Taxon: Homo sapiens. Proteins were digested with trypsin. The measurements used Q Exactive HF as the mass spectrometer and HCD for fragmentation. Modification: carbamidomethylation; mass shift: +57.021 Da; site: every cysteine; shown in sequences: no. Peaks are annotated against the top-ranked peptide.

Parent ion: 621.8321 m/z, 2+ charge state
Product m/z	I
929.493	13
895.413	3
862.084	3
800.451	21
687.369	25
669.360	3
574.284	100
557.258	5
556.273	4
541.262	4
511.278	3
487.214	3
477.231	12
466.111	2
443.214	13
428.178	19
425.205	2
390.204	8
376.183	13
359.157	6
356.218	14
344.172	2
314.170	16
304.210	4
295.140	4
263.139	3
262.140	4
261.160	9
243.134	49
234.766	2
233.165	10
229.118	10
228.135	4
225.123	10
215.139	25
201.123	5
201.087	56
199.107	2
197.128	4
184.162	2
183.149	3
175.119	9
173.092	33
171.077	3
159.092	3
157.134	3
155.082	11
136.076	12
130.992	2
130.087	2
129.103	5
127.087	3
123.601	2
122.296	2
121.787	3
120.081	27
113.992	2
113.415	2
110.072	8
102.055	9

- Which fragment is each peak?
  262.140 is y(2) +DK | 376.183 is y(3) +N | 477.231 is y(4) +T | 574.284 is y(5) +P | 687.369 is y(6) +L | 800.451 is y(7) +L | 929.493 is y(8) +E | 201.087 is b(2) +AE | 314.170 is b(3) +I | 443.214 is b(4) +E | 129.103 is y(1)-18 | 130.087 is y(1)-17 | 359.157 is y(3)-17 | 556.273 is y(5)-18 | 557.258 is y(5)-17 | 669.360 is y(6)-18 | 425.205 is b(4)-18 | 173.092 is a(2) | 199.107 is internal PT | 215.139 is internal EI-28 | 225.123 is internal EI-18 | 243.134 is internal EI | 356.218 is internal IEL | 428.178 is internal PTND | 102.055 is immonium E

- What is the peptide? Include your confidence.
  AEIELLPTNDK
Assignment confidence: secure

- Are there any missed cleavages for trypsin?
  Missed sites: 0.